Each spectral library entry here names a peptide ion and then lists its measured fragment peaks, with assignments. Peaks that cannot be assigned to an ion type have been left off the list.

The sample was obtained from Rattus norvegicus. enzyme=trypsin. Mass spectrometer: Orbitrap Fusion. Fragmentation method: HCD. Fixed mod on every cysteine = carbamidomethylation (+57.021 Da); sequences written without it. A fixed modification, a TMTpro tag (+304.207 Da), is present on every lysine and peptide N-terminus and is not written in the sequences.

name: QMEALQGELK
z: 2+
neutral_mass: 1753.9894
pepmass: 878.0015
# peak_mz	I %	assignment
305.215	52	whole tag
405.278	18	a1
433.273	100	b1
451.320	85	y1
536.318	13	a2
564.313	30	b2
564.404	48	y2
665.361	13	a3
693.355	78	b3
693.446	11	y3
736.398	11	a4
750.467	59	y4
764.392	78	b4
860.514	8	y5-H2O
861.499	15	y5-NH3
977.540	9	a6
991.609	20	y6
1005.534	36	b6
1062.554	13	b7
1062.646	19	y7
1191.597	35	b8
1191.687	9	y8
1304.684	15	b9
1322.726	12	y9
$$$$
Reliability: firm